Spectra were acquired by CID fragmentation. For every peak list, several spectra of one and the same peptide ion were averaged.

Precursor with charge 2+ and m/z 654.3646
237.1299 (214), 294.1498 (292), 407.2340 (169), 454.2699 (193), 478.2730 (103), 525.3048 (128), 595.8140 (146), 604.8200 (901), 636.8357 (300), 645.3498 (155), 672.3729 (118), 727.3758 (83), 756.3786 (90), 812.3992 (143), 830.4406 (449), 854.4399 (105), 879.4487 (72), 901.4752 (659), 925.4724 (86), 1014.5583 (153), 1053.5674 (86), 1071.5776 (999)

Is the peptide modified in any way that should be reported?
No, nothing to report.

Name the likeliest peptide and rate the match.
VHGLAGTFAHGLK (confidence 0.99)

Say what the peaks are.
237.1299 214 b2+
294.1498 292 b3+
407.2340 169 b4+
454.2699 193 y4+
478.2730 103 b5+
525.3048 128 y5+
595.8140 146 y12-H2O++
604.8200 901 y12++
636.8357 300 unknown
645.3498 155 prec-H2O++
672.3729 118 y6+
727.3758 83 unknown
756.3786 90 unknown
812.3992 143 unknown
830.4406 449 y8+
854.4399 105 b9+
879.4487 72 unknown
901.4752 659 y9+
925.4724 86 unknown
1014.5583 153 y10+
1053.5674 86 y11-H2O+
1071.5776 999 y11+

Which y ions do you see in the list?
y4, y5, y6, y8, y9, y10, y11 and y12.

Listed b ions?
b2, b3, b4, b5 and b9.

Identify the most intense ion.
m/z 1071.5776 is y11+: the last 11 residues (GLAGTFAHGLK), charge 1+.